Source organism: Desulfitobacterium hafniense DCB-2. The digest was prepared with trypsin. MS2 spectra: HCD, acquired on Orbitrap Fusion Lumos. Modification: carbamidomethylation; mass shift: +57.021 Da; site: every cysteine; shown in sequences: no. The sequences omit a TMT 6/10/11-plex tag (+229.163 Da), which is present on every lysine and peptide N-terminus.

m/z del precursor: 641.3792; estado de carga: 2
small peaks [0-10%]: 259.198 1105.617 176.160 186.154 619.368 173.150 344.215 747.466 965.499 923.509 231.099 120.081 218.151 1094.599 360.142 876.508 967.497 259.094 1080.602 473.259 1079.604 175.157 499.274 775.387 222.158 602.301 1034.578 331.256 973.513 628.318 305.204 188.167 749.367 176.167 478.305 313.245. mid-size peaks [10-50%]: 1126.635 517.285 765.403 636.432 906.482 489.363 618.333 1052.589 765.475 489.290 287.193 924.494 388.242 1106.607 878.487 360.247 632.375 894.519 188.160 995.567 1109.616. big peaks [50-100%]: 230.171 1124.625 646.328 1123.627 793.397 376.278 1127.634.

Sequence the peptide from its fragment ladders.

From precursor m/z 641.3792 and charge 2+, the neutral mass comes to 1280.744 Da.

y series (read from the C-terminus; start 19.018, water plus a proton):
y1 376.278: +357.260 = K(+229.16)
y2 489.363: +113.085 = L/I
y3 636.432: +147.069 = F
y4 765.475: +129.043 = E
y5 894.519: +129.044 = E
y6 995.567: +101.048 = T
End of the y ladder to MH+: 286.18 = G with the terminal +229.16

The b-ion series, read from the N-terminus, with a start of 1.007 (one proton):
b1 287.193: +286.186 = G with the terminal +229.16
b2 388.242: +101.049 = T
b3 517.285: +129.043 = E
b4 646.328: +129.043 = E
b5 793.397: +147.069 = F
b6 906.482: +113.085 = L/I
What is left from the last b ion to MH+ less water: 357.26 = K(+229.16)

Match = GTEEFLK, mass (calc.) = 1280.738 Da. Note that the steps do not separate L from I.

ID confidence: 99%
Peak identities: immonium F at 120.081; cleaved tag at 230.171; internal TE at 231.099; internal EE at 259.094; a1 at 259.198; b1 at 287.193; internal TEE at 360.142; a2 at 360.247; y1 at 376.278; b2 at 388.242; a3 at 489.290; y2 at 489.363; b3-H2O at 499.274; b3 at 517.285; a4 at 618.333; b4-H2O at 628.318; precursor-H2O++ at 632.375; y3 at 636.432; b4 at 646.328; y4-H2O at 747.466; a5 at 765.403; y4 at 765.475; b5-H2O at 775.387; b5 at 793.397; y5-H2O at 876.508; a6 at 878.487; y5 at 894.519; b6 at 906.482; y6 at 995.567